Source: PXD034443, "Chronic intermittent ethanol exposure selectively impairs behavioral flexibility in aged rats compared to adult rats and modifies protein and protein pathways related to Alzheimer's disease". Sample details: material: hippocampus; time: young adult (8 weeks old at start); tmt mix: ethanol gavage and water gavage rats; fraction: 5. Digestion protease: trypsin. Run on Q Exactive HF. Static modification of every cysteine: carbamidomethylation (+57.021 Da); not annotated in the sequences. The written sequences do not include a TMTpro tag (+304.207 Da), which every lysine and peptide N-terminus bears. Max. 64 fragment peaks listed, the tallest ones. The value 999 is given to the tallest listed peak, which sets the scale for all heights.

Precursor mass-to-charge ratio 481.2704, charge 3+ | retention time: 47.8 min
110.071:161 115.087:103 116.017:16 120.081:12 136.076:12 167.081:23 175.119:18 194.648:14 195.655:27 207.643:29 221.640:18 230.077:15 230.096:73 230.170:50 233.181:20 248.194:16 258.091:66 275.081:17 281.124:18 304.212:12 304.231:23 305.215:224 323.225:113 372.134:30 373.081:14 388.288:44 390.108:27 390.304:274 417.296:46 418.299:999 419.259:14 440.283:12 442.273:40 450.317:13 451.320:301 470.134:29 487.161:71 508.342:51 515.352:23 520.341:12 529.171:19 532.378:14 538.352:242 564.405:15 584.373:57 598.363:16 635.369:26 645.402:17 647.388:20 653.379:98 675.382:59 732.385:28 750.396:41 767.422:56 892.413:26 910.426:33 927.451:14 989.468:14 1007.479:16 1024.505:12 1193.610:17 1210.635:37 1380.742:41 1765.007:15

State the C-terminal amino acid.
It is lysine (K).

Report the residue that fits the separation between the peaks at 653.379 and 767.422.
A difference of 114.043 is observed; it matches asparagine (N), residue mass 114.043.

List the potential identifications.
IPCNDSK, probability 99%

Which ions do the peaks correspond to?
230.077 (int. ND); 230.096 (int. PC-CO); 258.091 (int. PC); 275.081 (int. CN); 305.215 (whole tag); 372.134 (int. PCN); 390.108 (int. CND); 390.304 (a1); 418.299 (b1); 451.320 (y1); 487.161 (int. PCND); 515.352 (b2); 520.341 (y2-H2O); 538.352 (y2); 635.369 (y3-H2O); 647.388 (a3); 653.379 (y3); 675.382 (b3); 750.396 (y4-NH3); 767.422 (y4); 910.426 (y5-NH3); 927.451 (y5); 1007.479 (y6-NH3); 1024.505 (y6)

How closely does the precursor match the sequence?
The deviation from the calculated m/z of 481.2703 is +0.1 ppm.

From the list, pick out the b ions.
b1, b2 and b3.

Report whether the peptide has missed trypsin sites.
Missed sites: 0.